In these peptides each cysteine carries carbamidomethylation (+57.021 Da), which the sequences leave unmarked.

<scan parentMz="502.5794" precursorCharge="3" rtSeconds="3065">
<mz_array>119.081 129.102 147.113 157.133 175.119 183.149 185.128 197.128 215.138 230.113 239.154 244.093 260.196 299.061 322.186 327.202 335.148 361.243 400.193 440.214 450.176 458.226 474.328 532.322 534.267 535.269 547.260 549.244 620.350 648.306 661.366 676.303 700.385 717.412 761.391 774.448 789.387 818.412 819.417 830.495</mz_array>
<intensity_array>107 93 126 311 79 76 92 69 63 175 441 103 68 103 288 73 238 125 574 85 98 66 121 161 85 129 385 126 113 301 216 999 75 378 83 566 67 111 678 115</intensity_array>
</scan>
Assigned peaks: 175.119: y1 +R, 335.148: y2 +C, 450.176: y3 +D, 549.244: y4 +V, 327.202: b3 +LVN
Possible identities:
1) LVNIDSSDIVDCR 90%
Formula: C61H104N18O24S
Observed mass: 1504.716 Da
Order not fixed by the main ion series: L1-N3, I4-I9
Another precursor seems to contribute: RQDFEINELTIK [z=3] - 147.113: y1, 260.196: y2, 361.243: y3, 400.193: b3, 474.328: y4, 547.260: b4, 676.303: b5, 717.412: y6, 789.387: b6, 830.495: y7

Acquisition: The sample under study is from Schistosoma mansoni. Conditions of this sample: material: esophageal fragment of adult worm; time: adult, 45 days after mouse infection. The digestion used trypsin. Mass spectrometer used: Q Exactive HF.